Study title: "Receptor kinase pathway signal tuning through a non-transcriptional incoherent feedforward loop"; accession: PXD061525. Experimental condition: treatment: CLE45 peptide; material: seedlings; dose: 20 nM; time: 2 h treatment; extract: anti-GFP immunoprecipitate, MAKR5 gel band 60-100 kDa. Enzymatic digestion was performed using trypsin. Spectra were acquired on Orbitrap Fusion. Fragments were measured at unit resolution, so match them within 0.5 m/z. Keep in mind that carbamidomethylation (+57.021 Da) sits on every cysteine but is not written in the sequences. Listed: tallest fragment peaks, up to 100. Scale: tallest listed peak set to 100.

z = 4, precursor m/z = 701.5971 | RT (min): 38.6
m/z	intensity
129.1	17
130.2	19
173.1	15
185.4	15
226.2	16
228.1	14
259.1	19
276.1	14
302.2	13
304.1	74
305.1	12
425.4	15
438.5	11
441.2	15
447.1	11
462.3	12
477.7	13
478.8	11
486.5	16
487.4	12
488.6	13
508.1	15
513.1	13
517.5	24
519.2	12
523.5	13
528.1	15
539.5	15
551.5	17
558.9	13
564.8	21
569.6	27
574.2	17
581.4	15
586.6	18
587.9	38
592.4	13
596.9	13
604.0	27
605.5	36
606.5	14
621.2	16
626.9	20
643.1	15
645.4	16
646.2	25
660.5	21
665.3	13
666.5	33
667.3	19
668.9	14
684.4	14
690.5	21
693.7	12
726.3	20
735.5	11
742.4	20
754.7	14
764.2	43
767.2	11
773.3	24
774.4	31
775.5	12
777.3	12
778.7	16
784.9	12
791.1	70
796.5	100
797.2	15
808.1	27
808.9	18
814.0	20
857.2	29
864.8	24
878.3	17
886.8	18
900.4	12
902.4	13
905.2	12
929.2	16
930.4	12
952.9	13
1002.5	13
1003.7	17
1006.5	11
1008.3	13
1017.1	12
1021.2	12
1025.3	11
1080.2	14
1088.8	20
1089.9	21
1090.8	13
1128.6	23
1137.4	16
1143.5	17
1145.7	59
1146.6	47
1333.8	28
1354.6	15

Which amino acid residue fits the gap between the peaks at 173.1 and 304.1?
Gap 131.0: methionine (M), residue mass 131.0.

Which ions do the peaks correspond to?
y1-H2O = 129.1, b2 = 173.1, a3 = 276.1, b3 = 304.1, y21^3 = 764.2, y7 = 774.4, y7 iso1 = 775.5, b15^2 = 784.9, y22^3 = 796.5, y15^2 = 808.1, y16^2 = 864.8, y8 = 902.4, y17^2 = 929.2, y18^2 = 1002.5, y20^2 = 1088.8, y21^2 = 1145.7

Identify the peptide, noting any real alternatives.
DGMLPNGDFELGPKPSDMKGTEILNK
Certainty: secure

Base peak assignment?
The ion y22^3 gives the peak at m/z 796.5; it corresponds to the last 22 residues (PNGDFELGPKPSDMKGTEILNK), charge 3+.

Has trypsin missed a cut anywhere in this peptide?
After K19; 1 in total.

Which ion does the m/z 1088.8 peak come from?
m/z: 1088.8 | Ion: y20^2 | Description: the last 20 residues (GDFELGPKPSDMKGTEILNK), charge 2+

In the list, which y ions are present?
y7, y8, y15, y16, y17, y18, y20, y21 and y22.